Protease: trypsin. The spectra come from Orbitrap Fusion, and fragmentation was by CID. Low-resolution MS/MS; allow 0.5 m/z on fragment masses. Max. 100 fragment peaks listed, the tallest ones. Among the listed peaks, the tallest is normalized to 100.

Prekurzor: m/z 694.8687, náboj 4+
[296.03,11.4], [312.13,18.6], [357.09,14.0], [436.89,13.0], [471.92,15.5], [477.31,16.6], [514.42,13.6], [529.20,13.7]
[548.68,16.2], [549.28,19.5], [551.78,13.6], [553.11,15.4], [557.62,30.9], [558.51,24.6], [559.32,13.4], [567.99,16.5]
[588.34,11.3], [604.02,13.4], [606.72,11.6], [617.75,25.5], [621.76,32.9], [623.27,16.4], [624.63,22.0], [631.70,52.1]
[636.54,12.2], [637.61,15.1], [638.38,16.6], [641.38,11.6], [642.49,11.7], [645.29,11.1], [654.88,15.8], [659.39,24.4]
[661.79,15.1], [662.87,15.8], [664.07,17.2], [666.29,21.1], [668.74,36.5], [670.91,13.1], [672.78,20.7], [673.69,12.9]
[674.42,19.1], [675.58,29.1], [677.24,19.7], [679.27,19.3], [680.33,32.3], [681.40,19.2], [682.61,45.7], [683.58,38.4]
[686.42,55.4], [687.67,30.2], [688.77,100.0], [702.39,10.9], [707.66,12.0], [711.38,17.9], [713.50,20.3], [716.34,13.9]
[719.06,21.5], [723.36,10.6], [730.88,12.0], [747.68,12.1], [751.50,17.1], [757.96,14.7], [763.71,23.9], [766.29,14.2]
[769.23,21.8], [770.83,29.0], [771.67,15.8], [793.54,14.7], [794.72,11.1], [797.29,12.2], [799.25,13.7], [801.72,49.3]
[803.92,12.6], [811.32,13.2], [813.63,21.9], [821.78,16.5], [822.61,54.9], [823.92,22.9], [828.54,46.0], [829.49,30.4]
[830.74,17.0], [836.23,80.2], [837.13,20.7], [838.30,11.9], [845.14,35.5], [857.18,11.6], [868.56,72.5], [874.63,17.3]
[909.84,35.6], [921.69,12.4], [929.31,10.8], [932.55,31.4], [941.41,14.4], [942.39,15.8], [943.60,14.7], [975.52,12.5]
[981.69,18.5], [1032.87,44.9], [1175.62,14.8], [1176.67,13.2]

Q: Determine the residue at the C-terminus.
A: Arginine, symbol R.

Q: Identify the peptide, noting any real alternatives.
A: [+229.1629]-K[+229.1629]NLNVSFNPESFLDC[+57.0215]QIHR
Match confidence: confident

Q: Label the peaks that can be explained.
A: 312.13 y2; 713.50 y5; 828.54 y6; 941.41 y7; 1175.62 y9; 588.34 y9^2; 514.42 b5^2; 631.70 b7^2; 801.72 b10^2; 845.14 b11^2; 1032.87 b14^2; 829.49 y6+i